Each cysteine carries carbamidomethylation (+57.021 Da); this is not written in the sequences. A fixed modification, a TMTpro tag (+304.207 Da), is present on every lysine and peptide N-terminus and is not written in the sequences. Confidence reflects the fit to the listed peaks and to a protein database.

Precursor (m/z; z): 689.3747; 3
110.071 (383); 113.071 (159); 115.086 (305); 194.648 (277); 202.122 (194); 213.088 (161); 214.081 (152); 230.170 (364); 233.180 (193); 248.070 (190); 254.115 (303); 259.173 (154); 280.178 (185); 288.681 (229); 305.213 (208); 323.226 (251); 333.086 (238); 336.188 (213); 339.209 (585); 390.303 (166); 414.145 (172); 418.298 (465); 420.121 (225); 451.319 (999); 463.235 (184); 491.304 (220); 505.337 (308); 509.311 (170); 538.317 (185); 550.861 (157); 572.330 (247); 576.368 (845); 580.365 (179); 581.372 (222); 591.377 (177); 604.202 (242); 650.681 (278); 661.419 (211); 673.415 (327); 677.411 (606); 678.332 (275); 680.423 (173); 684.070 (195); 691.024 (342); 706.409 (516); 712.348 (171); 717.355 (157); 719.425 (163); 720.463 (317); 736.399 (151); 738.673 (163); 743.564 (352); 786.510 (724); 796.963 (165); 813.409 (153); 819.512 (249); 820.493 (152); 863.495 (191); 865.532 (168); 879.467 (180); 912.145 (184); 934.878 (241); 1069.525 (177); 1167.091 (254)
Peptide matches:
- LSAPLPSSCGDPEK	very high
Mods: only the fixed ones
Molecular formula: C77[13C]14H150N18[15N]4O29S
Theoretical neutral mass: 2065.1011 Da
Error: +0.6 ppm
Explained intensity: 37%
Bond coverage: 8 of 13
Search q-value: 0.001
Protein match: E3 ubiquitin-protein ligase RNF31 (RNF31, Q96EP0)
Location: 465-478
Measured neutral mass: 2065.102 Da
Order not shown by the fragments: P6-D11
Interpreted peaks:
ion	m/z
cleaved tag	305.213
internal CGD	333.086
y3 2+	339.209
a1	390.303
b1	418.298
internal SCGD	420.121
y1	451.319
b2	505.337
b3	576.368
y2	580.365
internal PSSCGD	604.202
b4	673.415
y3	677.411
b5	786.510
b6-H2O	865.532

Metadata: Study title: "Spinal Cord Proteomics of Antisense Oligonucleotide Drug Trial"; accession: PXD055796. Origin (species): Homo sapiens. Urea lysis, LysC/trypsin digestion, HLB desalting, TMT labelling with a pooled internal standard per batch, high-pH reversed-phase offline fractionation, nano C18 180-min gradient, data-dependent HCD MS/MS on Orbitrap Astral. Protease used: trypsin. Peptides were fragmented with HCD and the spectra were recorded on Orbitrap Astral.